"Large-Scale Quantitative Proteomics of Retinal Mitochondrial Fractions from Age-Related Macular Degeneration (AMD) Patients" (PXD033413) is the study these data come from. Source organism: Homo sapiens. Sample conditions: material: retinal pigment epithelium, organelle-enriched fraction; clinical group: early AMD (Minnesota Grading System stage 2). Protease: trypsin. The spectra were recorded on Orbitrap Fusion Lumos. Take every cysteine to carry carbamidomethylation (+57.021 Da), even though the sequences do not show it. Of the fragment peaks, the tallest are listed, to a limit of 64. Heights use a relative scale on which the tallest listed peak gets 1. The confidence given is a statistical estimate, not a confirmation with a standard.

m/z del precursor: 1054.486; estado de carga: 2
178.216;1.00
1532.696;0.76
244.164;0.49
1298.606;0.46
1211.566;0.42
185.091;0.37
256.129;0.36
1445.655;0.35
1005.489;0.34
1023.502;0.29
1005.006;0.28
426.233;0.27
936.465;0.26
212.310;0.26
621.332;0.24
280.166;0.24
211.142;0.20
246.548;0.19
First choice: YDPSISFSGMSLSDTMTLR, 0.90
Elemental formula: C90H142N22O32S2
Theoretical neutral mass: 2106.9602 Da
Bond coverage: 7 of 18
Species: Homo sapiens
Order not fixed by the main ion series: Y1-I5, G9-M10, L12-D14, T15-R19
What each peak is: 1532.696 = y(14), 1298.606 = y(12), 1211.566 = y(11), 185.091 = int. PS, 1445.655 = y(13), 1005.489 = y(9)-18, 1023.502 = y(9), 936.465 = y(8), 621.332 = y(5)